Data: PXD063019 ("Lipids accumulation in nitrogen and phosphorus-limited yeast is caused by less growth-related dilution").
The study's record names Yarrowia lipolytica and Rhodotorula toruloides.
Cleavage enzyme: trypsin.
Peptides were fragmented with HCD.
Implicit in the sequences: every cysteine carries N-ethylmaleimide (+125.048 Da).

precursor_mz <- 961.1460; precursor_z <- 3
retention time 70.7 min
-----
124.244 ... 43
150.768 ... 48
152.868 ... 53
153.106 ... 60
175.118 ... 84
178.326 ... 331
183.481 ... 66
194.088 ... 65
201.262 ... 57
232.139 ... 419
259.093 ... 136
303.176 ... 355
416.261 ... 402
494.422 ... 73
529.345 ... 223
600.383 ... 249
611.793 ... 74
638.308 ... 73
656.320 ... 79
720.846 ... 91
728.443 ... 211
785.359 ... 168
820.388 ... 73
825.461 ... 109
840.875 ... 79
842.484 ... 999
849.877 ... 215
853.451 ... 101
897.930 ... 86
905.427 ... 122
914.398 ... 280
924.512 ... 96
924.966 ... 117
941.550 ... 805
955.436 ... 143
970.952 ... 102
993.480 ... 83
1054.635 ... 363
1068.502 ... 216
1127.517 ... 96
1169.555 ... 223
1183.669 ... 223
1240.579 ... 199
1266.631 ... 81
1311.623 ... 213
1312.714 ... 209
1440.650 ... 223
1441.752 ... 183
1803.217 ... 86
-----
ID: ASSSTGAHQQLTAAEEEELVNQALLAGR (high, 99%)
Mods: none
Molecular formula: C119H197N37O46
Calculated monoisotopic mass: 2880.4213 Da
Mass error: -1.8 ppm
Share of listed intensity explained: 82%
Source protein: Uncharacterized protein (FGENESH: predicted gene_15.38, A0A0K3CUG7)
Residues: 158-185
Measured neutral mass: 2880.416 Da
Residues the ladder does not order: A1-Q10
Fragment ions: 175.118 is y1, 232.139 is y2, 303.176 is y3, 416.261 is y4, 529.345 is y5, 600.383 is y6, 728.443 is y7, 842.484 is y8, 941.550 is y9, 1054.635 is y10, 1183.669 is y11, 1312.714 is y12, 1441.752 is y13, 955.436 is b10, 1068.502 is b11, 1169.555 is b12, 1240.579 is b13, 1311.623 is b14, 656.320 is b14^2, 1440.650 is b15, 720.846 is b15^2, 785.359 is b16^2, 849.877 is b17^2, 914.398 is b18^2, 970.952 is b19^2, 825.461 is y8-NH3, 924.512 is y9-NH3, 1266.631 is y24-NH3^2, 611.793 is b13-H2O^2, 840.875 is b17-H2O^2, 259.093 is internal-EE